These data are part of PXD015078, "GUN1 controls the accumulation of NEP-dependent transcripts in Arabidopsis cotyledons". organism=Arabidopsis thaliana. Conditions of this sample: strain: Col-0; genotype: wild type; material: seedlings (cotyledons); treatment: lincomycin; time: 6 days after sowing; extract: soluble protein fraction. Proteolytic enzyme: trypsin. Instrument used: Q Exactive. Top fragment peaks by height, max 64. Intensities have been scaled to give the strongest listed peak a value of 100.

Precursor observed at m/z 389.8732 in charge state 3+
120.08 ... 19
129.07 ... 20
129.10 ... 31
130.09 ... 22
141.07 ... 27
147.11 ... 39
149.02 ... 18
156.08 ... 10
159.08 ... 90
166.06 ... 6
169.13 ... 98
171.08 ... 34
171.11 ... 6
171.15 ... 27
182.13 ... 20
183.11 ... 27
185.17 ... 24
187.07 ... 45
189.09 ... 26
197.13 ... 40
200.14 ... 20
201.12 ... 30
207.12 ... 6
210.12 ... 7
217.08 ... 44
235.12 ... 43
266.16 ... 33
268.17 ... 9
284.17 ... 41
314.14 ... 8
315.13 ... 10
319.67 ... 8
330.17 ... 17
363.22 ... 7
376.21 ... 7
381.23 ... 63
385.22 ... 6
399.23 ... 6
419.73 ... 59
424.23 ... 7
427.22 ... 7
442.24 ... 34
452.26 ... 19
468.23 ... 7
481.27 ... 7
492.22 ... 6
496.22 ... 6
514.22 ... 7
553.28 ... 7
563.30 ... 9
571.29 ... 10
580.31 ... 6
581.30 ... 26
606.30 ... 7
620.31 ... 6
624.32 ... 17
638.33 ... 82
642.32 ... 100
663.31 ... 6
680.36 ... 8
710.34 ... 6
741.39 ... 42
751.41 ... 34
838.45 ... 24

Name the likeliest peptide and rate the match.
{"TDIPVAEGTHK": "almost certain"}

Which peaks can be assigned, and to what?
y6 at 642.32 | y8^2+ at 419.73 | b2 at 217.08 | y7 at 741.39 | y2 at 284.17 | y1 at 147.11 | y4 at 442.24 | y2-H2O at 266.16 | y1-H2O at 129.10 | a2 at 189.09 | y8 at 838.45 | y1-NH3 at 130.09 | y6-H2O at 624.32 | b3 at 330.17 | y5 at 571.29 | int(PVA) at 268.17 | y5-H2O at 553.28 | b4 at 427.22 | y4-H2O at 424.23 | y3 at 385.22 | a4 at 399.23

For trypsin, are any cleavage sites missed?
Missed sites: 0.

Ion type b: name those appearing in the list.
b2, b3 and b4.